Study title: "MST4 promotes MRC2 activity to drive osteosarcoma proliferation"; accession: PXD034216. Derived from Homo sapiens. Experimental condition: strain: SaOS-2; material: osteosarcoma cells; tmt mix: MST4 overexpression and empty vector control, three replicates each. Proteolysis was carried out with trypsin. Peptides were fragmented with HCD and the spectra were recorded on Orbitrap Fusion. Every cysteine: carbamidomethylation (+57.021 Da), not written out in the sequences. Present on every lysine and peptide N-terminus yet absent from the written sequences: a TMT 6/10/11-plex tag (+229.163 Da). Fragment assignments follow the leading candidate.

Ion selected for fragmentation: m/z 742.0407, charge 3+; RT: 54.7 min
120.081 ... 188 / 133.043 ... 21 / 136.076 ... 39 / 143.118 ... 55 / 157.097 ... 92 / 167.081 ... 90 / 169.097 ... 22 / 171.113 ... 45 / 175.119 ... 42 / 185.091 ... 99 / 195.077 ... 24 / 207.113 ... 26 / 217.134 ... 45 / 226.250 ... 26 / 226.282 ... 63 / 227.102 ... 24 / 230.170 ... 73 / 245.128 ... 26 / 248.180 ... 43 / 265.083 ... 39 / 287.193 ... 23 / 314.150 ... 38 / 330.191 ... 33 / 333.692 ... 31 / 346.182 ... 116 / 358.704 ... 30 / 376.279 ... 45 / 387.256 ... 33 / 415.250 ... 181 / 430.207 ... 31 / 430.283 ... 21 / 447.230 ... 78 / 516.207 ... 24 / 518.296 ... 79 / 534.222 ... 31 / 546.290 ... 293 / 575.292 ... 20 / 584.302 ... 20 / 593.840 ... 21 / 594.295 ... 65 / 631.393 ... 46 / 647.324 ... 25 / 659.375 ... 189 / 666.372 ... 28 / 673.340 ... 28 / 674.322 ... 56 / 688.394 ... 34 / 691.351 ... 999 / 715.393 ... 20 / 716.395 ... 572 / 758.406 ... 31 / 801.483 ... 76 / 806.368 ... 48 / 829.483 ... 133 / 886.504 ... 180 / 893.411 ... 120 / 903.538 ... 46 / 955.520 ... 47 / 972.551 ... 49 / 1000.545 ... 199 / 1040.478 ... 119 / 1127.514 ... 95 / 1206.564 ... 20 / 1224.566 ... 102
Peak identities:
- 120.081: imm F
- 143.118: int. LG-CO
- 157.097: int. PS-CO
- 167.081: int. PS-H2O
- 171.113: int. LG
- 175.119: y1
- 185.091: int. PS
- 217.134: int. PF-CO
- 230.170: intact tag
- 245.128: int. PF
- 287.193: b1
- 346.182: y4
- 387.256: a2
- 415.250: b2
- 430.207: y5-NH3
- 447.230: y5
- 518.296: a3
- 534.222: int. PSFSD
- 546.290: b3
- 594.295: y6
- 659.375: b4
- 673.340: y7-H2O
- 674.322: y7-NH3
- 691.351: y7
- 716.395: b5
- 801.483: a6
- 829.483: b6
- 886.504: b7
- 893.411: y9
- 972.551: a8
- 1000.545: b8
- 1040.478: y10
- 1127.514: y11
- 1224.566: y12
Best candidate: GQMLGLGNPSFSDPFTGGGR
How sure: 0.99
Formula: C94[13C]4H151N26[15N]O30S; Theoretical neutral mass: 2223.0945 Da; Backbone bonds with an ion: 16 of 19; Protein's organism: Homo sapiens